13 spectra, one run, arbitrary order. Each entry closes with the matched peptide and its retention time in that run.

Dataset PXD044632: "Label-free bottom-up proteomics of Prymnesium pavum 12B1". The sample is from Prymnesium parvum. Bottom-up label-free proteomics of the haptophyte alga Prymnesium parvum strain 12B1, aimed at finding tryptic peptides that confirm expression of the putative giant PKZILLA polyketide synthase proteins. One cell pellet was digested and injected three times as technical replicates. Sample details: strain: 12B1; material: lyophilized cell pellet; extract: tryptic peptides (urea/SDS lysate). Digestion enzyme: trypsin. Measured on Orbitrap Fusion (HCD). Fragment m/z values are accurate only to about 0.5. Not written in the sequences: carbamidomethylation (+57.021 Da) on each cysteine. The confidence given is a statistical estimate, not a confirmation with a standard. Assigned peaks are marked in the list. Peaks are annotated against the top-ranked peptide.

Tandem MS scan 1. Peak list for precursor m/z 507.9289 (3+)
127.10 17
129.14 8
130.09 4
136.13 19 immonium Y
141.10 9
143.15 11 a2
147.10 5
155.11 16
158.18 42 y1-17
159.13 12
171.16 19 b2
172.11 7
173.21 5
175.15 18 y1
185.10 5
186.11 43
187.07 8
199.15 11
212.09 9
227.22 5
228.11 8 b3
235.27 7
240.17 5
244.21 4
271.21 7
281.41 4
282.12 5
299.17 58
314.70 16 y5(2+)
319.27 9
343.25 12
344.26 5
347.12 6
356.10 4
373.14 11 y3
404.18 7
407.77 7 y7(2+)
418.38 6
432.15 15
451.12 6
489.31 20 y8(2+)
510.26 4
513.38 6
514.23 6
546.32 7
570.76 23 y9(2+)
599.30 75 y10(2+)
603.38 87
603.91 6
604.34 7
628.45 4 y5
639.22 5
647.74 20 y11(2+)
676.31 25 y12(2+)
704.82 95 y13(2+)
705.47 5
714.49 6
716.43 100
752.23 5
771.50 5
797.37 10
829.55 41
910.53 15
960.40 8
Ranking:
* LGGPGYYGEVRPTR | very strong, 99%
Recorded at 48.8 min

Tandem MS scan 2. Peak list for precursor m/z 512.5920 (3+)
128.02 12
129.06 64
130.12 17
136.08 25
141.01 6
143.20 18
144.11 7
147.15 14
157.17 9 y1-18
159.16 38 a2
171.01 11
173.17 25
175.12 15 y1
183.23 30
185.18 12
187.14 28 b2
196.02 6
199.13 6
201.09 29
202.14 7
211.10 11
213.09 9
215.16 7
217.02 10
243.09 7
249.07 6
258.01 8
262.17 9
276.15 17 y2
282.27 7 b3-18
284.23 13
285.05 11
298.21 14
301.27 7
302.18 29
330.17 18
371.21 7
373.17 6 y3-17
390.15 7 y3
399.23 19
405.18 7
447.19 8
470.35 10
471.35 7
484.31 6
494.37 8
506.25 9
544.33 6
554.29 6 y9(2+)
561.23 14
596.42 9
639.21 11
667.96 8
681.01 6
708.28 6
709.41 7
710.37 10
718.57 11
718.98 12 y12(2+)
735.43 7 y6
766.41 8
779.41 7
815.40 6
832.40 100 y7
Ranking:
* VSLEFKPTDENTR | very strong, 99%
Recorded at 54.6 min

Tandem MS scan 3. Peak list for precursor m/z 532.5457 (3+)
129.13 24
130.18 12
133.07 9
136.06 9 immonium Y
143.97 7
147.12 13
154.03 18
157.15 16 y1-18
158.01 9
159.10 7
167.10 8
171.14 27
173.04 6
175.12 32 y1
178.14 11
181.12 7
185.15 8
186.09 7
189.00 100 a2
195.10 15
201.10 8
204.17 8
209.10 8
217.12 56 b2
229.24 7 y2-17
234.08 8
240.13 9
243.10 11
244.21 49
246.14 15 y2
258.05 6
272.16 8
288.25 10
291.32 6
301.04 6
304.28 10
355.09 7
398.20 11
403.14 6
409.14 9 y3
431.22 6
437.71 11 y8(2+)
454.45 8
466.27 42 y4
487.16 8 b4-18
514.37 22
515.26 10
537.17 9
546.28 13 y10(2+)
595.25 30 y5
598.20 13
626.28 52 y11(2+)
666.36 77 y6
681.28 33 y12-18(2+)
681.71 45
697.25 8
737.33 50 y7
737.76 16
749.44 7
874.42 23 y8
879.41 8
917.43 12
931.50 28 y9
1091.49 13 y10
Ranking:
* SEQCCGHAAEGYAR | very strong, 99%
Recorded at 18.5 min

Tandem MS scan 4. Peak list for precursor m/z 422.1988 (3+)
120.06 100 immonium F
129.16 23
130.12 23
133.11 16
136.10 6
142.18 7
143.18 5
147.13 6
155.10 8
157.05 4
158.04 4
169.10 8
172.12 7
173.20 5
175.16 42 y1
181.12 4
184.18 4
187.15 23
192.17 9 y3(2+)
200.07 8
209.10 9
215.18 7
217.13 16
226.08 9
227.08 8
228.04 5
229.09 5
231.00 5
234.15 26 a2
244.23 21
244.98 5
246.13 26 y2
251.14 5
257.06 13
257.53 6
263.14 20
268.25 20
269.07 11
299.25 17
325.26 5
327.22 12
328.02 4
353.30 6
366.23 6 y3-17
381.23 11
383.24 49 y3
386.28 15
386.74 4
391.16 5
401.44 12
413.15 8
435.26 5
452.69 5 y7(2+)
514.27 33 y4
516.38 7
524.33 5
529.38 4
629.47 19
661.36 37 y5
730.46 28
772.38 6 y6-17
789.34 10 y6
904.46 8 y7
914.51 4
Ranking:
* NFVDQFMHAR | very strong, 99%
Recorded at 86.0 min

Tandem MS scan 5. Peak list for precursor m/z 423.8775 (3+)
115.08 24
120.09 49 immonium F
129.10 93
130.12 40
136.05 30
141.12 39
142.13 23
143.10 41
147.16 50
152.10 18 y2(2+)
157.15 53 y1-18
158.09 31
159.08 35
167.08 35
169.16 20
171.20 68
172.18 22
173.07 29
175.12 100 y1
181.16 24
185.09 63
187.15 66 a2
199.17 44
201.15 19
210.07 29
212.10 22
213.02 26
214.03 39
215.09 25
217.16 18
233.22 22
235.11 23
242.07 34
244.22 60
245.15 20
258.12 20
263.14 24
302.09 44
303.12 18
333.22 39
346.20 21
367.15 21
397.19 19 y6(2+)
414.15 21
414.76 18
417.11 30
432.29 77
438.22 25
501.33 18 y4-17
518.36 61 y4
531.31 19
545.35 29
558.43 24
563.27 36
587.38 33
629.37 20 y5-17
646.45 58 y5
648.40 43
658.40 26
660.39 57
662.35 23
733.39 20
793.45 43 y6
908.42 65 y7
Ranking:
* LTM[Oxidation]DFQTNKR | very strong, 99%
Recorded at 23.7 min

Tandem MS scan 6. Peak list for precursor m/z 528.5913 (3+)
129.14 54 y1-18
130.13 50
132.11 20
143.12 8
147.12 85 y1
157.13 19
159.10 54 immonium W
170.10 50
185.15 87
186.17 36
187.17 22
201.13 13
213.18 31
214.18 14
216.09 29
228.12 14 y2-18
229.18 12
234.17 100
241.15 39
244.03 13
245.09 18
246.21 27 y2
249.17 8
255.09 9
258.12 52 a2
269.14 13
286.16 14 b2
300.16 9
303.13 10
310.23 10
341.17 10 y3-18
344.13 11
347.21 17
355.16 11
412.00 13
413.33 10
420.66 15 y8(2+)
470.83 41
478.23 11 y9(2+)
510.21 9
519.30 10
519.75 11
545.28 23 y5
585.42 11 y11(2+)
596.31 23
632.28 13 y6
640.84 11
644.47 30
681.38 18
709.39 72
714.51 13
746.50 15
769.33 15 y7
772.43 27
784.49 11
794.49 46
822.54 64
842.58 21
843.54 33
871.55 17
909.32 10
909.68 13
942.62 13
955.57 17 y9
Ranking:
* WVEDVDAHSEGIVK | very strong, 99%
Recorded at 62.4 min

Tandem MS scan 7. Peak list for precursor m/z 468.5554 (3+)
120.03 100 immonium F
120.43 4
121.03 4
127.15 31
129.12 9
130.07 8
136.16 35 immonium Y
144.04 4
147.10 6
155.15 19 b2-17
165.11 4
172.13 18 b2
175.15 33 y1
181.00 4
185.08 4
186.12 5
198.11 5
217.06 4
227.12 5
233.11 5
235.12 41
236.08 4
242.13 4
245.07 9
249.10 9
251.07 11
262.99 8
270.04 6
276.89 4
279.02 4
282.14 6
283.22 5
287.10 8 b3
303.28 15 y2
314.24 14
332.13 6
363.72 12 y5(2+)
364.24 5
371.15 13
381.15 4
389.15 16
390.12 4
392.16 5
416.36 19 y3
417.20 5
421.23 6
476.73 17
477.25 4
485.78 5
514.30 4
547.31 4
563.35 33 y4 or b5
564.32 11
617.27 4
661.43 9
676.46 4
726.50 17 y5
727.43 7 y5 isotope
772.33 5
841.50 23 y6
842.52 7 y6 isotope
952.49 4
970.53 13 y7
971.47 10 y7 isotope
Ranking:
* GNDFEDYFLKR | very strong, 99%
Recorded at 87.3 min

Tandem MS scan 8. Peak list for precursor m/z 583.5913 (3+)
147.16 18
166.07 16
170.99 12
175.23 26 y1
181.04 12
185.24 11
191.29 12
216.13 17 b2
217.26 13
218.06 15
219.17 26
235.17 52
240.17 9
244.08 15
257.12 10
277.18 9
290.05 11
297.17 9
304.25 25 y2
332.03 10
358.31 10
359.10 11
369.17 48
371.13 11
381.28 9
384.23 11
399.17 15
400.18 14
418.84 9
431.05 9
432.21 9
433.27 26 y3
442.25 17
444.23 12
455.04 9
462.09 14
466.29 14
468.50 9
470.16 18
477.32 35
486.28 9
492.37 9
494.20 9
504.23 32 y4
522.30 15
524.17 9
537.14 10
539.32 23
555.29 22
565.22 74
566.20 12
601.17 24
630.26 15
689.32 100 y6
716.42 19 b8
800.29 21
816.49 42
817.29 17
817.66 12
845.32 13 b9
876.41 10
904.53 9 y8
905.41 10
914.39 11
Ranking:
* SKGGEAADESQGQAEER | very strong, 99%
Recorded at 11.8 min

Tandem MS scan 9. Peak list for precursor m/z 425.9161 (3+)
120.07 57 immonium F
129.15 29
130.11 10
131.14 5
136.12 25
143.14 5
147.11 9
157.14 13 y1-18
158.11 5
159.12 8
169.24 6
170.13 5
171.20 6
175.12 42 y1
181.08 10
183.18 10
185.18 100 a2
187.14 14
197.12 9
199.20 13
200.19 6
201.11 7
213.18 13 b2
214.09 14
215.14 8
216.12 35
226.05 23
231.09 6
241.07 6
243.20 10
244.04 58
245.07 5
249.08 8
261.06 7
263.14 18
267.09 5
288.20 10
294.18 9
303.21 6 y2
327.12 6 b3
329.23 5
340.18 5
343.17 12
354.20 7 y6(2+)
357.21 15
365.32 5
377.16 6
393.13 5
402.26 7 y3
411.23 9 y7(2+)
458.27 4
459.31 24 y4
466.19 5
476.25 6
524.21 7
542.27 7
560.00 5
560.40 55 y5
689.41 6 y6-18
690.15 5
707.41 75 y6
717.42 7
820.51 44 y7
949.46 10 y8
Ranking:
* LVNELFTGVKR | very strong, 99%
Recorded at 65.5 min

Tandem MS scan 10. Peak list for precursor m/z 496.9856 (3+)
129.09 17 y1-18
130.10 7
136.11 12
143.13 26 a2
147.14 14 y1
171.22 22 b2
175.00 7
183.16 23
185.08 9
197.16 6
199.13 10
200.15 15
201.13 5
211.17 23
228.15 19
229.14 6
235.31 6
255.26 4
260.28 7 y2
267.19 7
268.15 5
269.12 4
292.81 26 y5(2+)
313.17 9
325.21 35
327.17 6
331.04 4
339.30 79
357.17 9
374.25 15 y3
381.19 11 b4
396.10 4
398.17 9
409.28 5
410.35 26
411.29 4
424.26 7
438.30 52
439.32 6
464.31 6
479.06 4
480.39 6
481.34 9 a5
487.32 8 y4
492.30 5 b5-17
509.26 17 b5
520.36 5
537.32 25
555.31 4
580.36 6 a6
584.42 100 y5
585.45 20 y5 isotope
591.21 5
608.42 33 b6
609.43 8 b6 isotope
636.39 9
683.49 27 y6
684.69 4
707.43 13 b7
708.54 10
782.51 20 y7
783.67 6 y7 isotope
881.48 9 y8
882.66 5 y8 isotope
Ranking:
* VAPLQVVVVPINLK | very strong, 99%
Recorded at 104.6 min

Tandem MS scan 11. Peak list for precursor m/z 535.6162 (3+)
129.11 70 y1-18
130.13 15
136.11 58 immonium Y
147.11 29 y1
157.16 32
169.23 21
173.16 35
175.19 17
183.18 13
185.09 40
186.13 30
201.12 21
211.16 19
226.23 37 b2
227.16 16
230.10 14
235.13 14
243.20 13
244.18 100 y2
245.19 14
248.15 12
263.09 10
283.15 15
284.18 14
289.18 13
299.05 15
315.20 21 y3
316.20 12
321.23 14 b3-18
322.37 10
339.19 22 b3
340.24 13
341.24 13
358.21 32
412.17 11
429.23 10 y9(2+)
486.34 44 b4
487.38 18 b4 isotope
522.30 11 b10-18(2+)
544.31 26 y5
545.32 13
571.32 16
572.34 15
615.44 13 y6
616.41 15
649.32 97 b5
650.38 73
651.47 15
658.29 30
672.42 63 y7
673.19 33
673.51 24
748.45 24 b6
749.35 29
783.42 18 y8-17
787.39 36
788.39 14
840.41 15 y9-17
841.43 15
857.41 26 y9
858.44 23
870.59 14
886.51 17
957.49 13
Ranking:
* KPIFYVGQGANDAPK | very strong, 99%
Recorded at 55.0 min

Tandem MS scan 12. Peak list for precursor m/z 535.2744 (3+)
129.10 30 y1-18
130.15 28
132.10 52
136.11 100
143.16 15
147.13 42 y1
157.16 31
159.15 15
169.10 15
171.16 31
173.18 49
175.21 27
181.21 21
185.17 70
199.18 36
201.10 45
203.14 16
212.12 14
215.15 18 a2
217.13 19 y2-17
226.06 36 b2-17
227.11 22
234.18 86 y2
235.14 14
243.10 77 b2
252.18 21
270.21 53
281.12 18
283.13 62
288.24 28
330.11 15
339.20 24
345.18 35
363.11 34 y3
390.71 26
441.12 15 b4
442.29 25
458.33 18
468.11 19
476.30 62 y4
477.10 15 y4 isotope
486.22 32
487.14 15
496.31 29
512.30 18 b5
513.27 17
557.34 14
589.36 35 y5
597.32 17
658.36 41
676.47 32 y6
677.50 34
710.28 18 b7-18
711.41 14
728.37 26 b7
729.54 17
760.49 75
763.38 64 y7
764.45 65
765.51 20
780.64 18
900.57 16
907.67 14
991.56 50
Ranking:
* NQPTASELSSIIESK | very strong, 99%
Recorded at 85.7 min

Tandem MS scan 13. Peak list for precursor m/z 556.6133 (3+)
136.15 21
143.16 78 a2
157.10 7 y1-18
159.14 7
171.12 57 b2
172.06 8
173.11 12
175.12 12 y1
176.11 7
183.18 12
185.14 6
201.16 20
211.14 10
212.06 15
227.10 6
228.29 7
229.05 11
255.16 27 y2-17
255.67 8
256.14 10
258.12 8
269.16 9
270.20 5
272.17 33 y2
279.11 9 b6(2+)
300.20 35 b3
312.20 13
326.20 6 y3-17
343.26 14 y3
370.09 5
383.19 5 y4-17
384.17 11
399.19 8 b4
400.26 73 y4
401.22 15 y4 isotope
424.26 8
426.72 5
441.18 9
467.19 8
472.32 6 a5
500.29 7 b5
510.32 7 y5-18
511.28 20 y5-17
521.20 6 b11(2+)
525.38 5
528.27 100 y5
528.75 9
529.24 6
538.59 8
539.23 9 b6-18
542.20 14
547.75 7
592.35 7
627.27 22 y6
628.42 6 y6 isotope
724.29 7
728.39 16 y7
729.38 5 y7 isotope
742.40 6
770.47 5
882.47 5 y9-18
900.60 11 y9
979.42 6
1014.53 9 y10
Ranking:
* AVEVTGPNGDTVQGAPR | very strong, 99%
Recorded at 50.2 min